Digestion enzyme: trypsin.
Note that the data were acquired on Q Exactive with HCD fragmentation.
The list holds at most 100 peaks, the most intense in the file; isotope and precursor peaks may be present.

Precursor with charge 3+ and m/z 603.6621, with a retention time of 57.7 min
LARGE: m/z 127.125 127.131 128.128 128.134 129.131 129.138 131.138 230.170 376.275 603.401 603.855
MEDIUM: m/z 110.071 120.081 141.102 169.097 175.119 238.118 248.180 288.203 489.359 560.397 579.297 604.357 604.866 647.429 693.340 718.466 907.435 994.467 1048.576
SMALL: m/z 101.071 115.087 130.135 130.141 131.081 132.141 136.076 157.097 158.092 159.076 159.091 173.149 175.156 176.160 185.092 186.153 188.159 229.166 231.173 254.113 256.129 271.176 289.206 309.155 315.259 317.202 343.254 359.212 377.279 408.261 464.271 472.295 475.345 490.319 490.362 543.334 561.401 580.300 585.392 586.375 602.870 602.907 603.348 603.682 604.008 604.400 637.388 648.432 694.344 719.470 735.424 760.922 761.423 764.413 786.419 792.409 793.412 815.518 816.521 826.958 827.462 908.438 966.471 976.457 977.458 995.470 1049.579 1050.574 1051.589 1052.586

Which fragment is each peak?
376.275 y(1) +K[TMT6plex] | 489.359 y(2) +L | 560.397 y(3) +A | 647.429 y(4) +S | 718.466 y(5) +A | 815.518 y(6) +P | 408.261 y(6)^2 | 317.202 b(1) +[TMT6plex]-S | 464.271 b(2) +F | 579.297 b(3) +D | 693.340 b(4) +N | 792.409 b(5) +V | 907.435 b(6) +D | 994.467 b(7) +S | 976.457 b(7)-H2O | 764.413 a(5) | 966.471 a(7) | 238.118 int. SPA-H2O | 256.129 int. SPA | 120.081 F immonium | 230.170 tag ion | 127.125 reporter ion | 127.131 reporter ion | 128.128 reporter ion | 128.134 reporter ion | 129.131 reporter ion | 129.138 reporter ion | 130.135 reporter ion | 130.141 reporter ion | 131.138 reporter ion | 132.141 reporter ion 13C | 231.173 tag ion 13C | 377.279 y(1) 13C | 490.362 y(2) 13C | 561.401 y(3) 13C | 580.300 b(3) 13C | 648.432 y(4) 13C | 694.344 b(4) 13C | 719.470 y(5) 13C | 793.412 b(5) 13C | 816.521 y(6) 13C | 908.438 b(6) 13C | 977.458 b(7)-H2O 13C | 995.470 b(7) 13C

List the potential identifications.
1) [TMT6plex]-SFDNVDSPASALK[TMT6plex] [almost certain, 99%]

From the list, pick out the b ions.
b1, b2, b3, b4, b5, b6 and b7.

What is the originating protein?
VWFA domain-containing protein (A0A669B3T1), residues 1091 to 1103 (not unique: other genes encoding it, 1).